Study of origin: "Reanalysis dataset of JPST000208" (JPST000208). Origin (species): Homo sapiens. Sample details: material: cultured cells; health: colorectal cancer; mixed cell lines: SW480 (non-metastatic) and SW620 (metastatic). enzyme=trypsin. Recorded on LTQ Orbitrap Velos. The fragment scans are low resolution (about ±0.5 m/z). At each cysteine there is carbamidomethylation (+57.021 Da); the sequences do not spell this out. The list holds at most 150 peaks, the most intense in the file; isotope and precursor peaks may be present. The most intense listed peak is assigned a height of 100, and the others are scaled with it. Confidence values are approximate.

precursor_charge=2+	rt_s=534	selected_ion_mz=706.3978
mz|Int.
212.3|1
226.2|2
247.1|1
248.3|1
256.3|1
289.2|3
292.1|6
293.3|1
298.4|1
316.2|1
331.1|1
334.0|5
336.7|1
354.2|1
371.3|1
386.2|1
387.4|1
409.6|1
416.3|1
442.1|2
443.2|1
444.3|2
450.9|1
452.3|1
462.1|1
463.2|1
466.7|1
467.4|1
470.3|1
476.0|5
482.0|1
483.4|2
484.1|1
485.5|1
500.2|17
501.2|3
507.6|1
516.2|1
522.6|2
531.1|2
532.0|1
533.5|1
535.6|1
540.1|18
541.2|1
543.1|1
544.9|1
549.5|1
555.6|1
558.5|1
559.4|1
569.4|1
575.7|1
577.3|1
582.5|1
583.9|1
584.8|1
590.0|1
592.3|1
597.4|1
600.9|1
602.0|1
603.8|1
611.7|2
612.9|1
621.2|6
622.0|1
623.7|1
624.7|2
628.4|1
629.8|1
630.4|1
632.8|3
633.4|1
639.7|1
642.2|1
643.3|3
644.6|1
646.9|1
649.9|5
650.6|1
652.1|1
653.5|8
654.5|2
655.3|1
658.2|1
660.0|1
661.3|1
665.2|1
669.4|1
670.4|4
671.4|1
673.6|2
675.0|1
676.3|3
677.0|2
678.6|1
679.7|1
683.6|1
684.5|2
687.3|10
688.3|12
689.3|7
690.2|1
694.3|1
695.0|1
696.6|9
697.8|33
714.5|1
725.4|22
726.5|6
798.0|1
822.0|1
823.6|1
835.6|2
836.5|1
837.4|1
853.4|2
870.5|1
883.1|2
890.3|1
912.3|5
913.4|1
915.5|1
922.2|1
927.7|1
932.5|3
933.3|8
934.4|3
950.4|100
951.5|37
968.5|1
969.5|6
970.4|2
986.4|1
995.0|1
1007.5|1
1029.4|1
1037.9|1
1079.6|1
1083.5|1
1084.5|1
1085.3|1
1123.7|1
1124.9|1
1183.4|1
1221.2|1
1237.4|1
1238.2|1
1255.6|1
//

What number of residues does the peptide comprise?
Residues: 12.

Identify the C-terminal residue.
R = arginine.

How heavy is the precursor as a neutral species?
The calculation (m/z − 1.00728) × 2 returns 1410.781 Da.

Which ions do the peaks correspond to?
y2 = 289.2 | b3 = 334.0 | b4-H2O = 444.3 | y4 = 500.2 | y4 isotope = 501.2 | y9^2+ = 540.1 | y10^2+ = 621.2 | y11^2+ = 649.9 | b6-NH3 = 670.4 | b6-NH3 isotope = 671.4 | b6 = 687.3 | y6 = 725.4 | y6 isotope = 726.5 | b8 = 912.3 | b8 isotope = 913.4 | y8-H2O = 932.5 | y8-NH3 = 933.3 | y8-NH3 isotope = 934.4 | y8 = 950.4 | y8 isotope = 951.5

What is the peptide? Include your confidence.
IGYKPQPKPNNR
Match probability: 99%
Not ruled out: n/a

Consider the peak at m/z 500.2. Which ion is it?
The peak at m/z 500.2 comes from y4, that is, the last 4 residues (PNNR), charge 1+.